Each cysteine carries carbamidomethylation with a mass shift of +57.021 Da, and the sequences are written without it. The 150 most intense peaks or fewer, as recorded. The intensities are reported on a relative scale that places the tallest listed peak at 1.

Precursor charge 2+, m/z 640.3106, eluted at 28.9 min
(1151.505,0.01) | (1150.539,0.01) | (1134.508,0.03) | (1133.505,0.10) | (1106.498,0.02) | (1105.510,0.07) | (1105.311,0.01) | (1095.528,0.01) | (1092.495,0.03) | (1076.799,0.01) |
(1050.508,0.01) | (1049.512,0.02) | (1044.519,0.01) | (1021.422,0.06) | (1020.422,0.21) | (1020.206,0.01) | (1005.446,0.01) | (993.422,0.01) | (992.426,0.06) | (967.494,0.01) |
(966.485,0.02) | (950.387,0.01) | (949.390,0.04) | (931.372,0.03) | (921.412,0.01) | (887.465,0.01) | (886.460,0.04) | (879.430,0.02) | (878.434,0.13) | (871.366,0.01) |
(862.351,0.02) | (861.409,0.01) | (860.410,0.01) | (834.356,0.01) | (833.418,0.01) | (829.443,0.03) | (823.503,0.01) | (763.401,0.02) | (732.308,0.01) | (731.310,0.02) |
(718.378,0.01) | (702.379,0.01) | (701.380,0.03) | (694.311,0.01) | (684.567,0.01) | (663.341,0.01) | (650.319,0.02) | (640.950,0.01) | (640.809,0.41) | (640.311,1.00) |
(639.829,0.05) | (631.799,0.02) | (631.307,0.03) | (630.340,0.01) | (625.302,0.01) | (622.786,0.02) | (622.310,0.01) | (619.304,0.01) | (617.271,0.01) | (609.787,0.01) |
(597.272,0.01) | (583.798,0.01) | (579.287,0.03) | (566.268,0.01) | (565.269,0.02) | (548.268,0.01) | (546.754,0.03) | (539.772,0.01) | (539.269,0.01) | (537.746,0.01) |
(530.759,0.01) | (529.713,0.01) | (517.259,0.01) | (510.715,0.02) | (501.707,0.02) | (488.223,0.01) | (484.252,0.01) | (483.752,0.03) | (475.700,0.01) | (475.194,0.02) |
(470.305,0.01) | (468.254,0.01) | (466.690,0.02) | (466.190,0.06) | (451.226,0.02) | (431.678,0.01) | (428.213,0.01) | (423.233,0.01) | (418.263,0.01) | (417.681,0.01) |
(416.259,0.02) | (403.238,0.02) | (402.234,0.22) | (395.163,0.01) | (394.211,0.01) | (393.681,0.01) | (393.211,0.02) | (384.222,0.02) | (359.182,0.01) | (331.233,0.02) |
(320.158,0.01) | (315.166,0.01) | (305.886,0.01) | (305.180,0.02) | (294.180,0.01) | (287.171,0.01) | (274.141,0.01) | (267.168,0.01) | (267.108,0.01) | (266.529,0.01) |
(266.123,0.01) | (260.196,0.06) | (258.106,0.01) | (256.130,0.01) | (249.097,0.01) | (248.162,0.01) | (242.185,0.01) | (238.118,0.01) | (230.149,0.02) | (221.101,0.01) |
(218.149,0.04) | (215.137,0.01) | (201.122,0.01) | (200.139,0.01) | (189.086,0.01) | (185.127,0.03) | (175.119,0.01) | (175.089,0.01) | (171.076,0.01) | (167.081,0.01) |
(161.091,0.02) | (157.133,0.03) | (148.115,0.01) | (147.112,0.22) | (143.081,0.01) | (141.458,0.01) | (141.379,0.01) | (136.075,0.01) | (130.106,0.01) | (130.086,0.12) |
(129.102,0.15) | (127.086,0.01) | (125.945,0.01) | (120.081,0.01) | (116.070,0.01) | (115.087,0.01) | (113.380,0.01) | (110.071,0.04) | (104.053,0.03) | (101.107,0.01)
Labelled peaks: 147.112 = y1; 260.196 = y2; 331.233 = y3; 418.263 = y4; 663.341 = y7; 539.269 = y10^2; 359.182 = b3; 488.223 = b4; 617.271 = b5; 731.310 = b7; 862.351 = b8; 431.678 = b8^2; 949.390 = b9; 475.194 = b9^2; 1020.422 = b10; 510.715 = b10^2; 1133.505 = b11; 129.102 = y1-18; 130.086 = y1-17; 242.185 = y2-18; 530.759 = y10-17^2; 931.372 = b9-18; 466.190 = b9-18^2; 501.707 = b10-18^2; 175.089 = a2; 834.356 = a8; 992.426 = a10; 1105.510 = a11; 631.307 = prec-18^2; 631.799 = prec-17^2; 640.311 = prec^2; 101.107 = immonium K; 104.053 = immonium M; 130.106 = y1-18 13C; 148.115 = y1 13C; 466.690 = b9-18^2 13C; 475.700 = b9^2 13C; 539.772 = y10^2 13C; 640.809 = prec^2 13C; 732.308 = b7 13C; 950.387 = b9 13C; 993.422 = a10 13C; 1021.422 = b10 13C; 1134.508 = b11 13C
Suggested sequence: AMREEGGMSAIK - near certain, 99%
Modified residues: none | Calculated mass: 1278.6060 Da | Backbone bonds with an ion: 9 of 11 | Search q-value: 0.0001 | Precursor neutral mass: 1278.607 Da
Looks chimeric with: TKYPQINEASK/2 at m/z 639.84, with 230.149 = b2; 305.180 = y3; 393.211 = b3; 548.268 = y5; 886.460 = y8

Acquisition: Organism(s): Marchantia polymorpha. The proteins were cleaved with trypsin. MS/MS on Q Exactive Plus, fragmentation by HCD.